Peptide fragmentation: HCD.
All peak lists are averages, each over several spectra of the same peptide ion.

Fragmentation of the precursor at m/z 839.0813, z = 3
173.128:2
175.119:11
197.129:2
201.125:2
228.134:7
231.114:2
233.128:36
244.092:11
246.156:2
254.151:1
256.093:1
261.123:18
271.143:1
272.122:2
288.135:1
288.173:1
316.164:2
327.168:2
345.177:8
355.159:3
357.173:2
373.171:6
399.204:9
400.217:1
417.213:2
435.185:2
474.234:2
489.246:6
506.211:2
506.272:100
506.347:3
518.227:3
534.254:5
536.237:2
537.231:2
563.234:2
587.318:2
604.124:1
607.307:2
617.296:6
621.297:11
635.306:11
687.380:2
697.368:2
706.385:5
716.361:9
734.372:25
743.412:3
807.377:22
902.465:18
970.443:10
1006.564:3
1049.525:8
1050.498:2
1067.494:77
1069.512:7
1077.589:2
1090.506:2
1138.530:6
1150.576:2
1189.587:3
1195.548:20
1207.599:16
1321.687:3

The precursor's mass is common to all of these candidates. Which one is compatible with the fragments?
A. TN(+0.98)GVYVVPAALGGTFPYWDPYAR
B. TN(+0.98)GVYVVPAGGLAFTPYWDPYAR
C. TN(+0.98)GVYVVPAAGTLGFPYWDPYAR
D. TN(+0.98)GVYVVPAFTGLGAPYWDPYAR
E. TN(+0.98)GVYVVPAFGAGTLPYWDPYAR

Selected: D, TN(+0.98)GVYVVPAFTGLGAPYWDPYAR. Totals of matched b and y ions: 14 for A, 14 for B, 14 for C, 18 for D and 15 for E.

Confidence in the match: 0.99
Fragment ions:
y1 175.12
int VP 197.13
int GLG 228.13
int PY-CO 233.13
y2 246.16
b3-H2O 256.09
int PY 261.12
int N(+0.98)GV 272.12
int PAF 316.16
a4 345.18
b4-H2O 355.16
b4 373.17
int PAFT 417.21
int N(+0.98)GVY 435.19
int PAFTG 474.23
y4-NH3 489.25
y4 506.27
b5-H2O 518.23
y8++ 534.25
b5 536.24
b5 iso1 537.23
int PAFTGL 587.32
a6 607.31
b6-H2O 617.30
y5 621.30
b6 635.31
a7 706.39
b7-H2O 716.36
b7 734.37
y6 807.38
b9 902.47
y7 970.44
b10 1049.53
y8 1067.49
y9 1138.53
b11 1150.58
b12-H2O 1189.59
y10 1195.55
b12 1207.60